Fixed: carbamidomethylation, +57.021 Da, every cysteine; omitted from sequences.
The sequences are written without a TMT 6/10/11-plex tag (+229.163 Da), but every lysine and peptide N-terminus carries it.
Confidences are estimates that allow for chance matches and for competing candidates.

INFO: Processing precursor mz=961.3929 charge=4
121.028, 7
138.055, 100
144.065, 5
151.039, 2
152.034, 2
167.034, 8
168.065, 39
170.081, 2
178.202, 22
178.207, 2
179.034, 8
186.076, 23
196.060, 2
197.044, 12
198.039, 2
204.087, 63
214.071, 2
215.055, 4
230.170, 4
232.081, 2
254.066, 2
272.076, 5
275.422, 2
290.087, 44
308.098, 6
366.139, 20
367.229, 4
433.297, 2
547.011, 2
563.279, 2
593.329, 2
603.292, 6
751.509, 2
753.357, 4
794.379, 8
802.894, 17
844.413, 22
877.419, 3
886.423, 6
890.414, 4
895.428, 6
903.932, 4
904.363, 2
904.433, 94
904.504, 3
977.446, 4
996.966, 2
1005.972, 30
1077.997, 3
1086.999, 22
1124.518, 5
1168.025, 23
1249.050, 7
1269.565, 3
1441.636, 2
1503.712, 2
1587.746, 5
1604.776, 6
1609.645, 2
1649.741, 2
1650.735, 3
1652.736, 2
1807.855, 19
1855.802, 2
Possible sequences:
1) HN[+2236.7623]FSHCCGK selected as M+1 [0.90]
Molecular formula: C146[13C]8H243N25[15N]2O81S2
Calculated monoisotopic mass: 3840.5376 Da
Intensity explained: 76%
Backbone bonds with an ion: 7 of 8
Organism: Mus musculus
Measured neutral mass: 3841.542 Da (M+1 peak)
Peak labels:
121.028, 7 = ?
138.055, 100 = oxonium HexNAc fragment
144.065, 5 = oxonium HexNAc fragment
151.039, 2 = ?
152.034, 2 = ?
167.034, 8 = ?
168.065, 39 = oxonium HexNAc-2H2O
170.081, 2 = ?
178.202, 22 = ?
178.207, 2 = ?
179.034, 8 = ?
186.076, 23 = oxonium HexNAc-H2O
196.060, 2 = ?
197.044, 12 = ?
198.039, 2 = ?
204.087, 63 = oxonium HexNAc
214.071, 2 = ?
215.055, 4 = ?
230.170, 4 = whole tag
232.081, 2 = ?
254.066, 2 = ?
272.076, 5 = ?
275.422, 2 = ?
290.087, 44 = oxonium NeuGc-H2O
308.098, 6 = oxonium NeuGc
366.139, 20 = oxonium HexHexNAc
367.229, 4 = b1
433.297, 2 = y2
547.011, 2 = ?
563.279, 2 = ?
593.329, 2 = y3
603.292, 6 = Y1^3
751.509, 2 = ?
753.357, 4 = y4
794.379, 8 = ?
802.894, 17 = Y0^2
844.413, 22 = ?
877.419, 3 = ?
886.423, 6 = ?
890.414, 4 = y5
895.428, 6 = ?
903.932, 4 = ?
904.363, 2 = ?
904.433, 94 = Y1^2
904.504, 3 = ?
977.446, 4 = y6
996.966, 2 = ?
1005.972, 30 = Y2^2
1077.997, 3 = ?
1086.999, 22 = Y3^2
1124.518, 5 = y7
1168.025, 23 = Y4^2
1249.050, 7 = Y5^2
1269.565, 3 = ?
1441.636, 2 = ?
1503.712, 2 = ?
1587.746, 5 = ?
1604.776, 6 = Y0
1609.645, 2 = ?
1649.741, 2 = ?
1650.735, 3 = ?
1652.736, 2 = ?
1807.855, 19 = Y1
1855.802, 2 = ?

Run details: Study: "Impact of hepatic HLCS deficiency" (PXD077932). Derived from Mus musculus. The sample: run type: fraction series; material: liver; genotype: Hlcs floxed; time: 24 h fasted; tmt mix: eGFP-injected control and iCre-injected Hlcs liver knockout; fraction: 15. Cleavage enzyme: trypsin. MS instrument: Orbitrap Fusion Lumos | fragmentation: HCD.